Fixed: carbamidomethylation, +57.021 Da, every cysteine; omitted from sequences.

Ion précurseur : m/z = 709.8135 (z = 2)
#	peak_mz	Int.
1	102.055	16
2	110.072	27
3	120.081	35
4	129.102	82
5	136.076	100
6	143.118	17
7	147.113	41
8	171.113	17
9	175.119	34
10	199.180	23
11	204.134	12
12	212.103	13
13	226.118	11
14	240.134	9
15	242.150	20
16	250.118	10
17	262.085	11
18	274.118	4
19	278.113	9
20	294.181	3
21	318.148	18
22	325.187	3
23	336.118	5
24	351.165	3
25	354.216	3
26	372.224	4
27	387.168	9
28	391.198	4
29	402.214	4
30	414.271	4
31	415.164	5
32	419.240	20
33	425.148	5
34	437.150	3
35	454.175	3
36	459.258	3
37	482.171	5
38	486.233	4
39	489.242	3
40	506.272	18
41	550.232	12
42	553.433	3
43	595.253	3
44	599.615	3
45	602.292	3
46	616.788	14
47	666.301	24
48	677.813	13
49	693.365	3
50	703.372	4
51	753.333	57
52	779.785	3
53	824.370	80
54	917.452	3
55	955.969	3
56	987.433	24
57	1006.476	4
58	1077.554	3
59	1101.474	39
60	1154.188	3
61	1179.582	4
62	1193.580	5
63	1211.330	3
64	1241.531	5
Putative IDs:
- IGM[Oxidation]NYASCSPFR (prob. 99%)
Modifications: oxidation on M3
Calculated monoisotopic mass: 1417.6119 Da
Precursor error: +0.4 ppm
Backbone bonds with an ion: 7 of 11
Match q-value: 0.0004
Neutral mass: 1417.612 Da
Labelled peaks: {"immonium Y": 136.076, "y7": 824.370, "y9": 1101.474, "immonium F": 120.081, "y1": 175.119, "y8": 987.433, "y3": 419.240, "b3": 318.148, "y4": 506.272, "b2": 171.113, "a2": 143.118, "p-CH4SO 2+": 677.813, "internal M[Oxidation]N": 262.085, "internal NY-CO": 250.118, "internal NY": 278.113, "y11-CH4SO": 1241.531, "b4-NH3": 415.164, "internal M[Oxidation]NY": 425.148, "internal GM[Oxidation]NY": 482.171, "y3-NH3": 402.214, "b6-CH4SO": 602.292, "b5": 595.253, "y4-NH3": 489.242}

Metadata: Digested with trypsin. Measured on Q Exactive HF.